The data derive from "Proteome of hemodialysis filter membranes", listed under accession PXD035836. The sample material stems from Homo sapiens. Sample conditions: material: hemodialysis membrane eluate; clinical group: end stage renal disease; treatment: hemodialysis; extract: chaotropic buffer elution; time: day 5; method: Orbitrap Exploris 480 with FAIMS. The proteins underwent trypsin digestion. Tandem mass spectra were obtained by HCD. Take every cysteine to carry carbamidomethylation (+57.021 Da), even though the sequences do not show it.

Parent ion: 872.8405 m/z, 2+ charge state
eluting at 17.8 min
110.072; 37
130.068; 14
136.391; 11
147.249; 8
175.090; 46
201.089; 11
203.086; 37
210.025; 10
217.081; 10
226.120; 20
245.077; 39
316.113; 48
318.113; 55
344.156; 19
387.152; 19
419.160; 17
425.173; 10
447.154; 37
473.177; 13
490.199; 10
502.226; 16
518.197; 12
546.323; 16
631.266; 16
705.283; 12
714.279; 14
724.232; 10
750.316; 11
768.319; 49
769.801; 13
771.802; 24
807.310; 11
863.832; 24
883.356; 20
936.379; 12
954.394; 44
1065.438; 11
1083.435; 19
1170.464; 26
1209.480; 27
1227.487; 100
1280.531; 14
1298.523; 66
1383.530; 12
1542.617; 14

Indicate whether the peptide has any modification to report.
None to report.

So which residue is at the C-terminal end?
T = threonine.

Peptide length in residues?
The peptide is 17 residues long.

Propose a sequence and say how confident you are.
MADEAGSEADHEGTHST (confident, 99%)

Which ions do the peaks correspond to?
110.072 [immonium H], 175.090 [a2], 201.089 [int EA], 203.086 [b2], 217.081 [int SE], 245.077 [int DE], 316.113 [int ADE], 318.113 [b3], 344.156 [y3], 387.152 [int ADEA], 419.160 [a4], 447.154 [b4], 490.199 [a5], 502.226 [y5], 518.197 [b5], 631.266 [y6], 705.283 [y14-H2O++], 714.279 [y14++], 750.316 [y7-H2O], 768.319 [y7], 769.801 [b15++], 771.802 [y15++], 807.310 [y16++], 863.832 [prec-H2O++], 883.356 [y8], 936.379 [y9-H2O], 954.394 [y9], 1065.438 [y10-H2O], 1083.435 [y10], 1170.464 [y11], 1209.480 [y12-H2O], 1227.487 [y12], 1280.531 [y13-H2O], 1298.523 [y13], 1383.530 [b14-H2O], 1542.617 [y15]

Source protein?
Fibrinogen alpha chain (FGA, P02671), residues 603 to 619.

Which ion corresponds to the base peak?
m/z 1227.487: y12, the last 12 residues (GSEADHEGTHST), charge 1+.

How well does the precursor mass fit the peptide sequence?
Computed m/z 872.8394, giving +1.3 ppm error.

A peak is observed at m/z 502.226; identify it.
The peak at m/z 502.226 is the ion y5, which here means the last 5 residues (GTHST), charge 1+.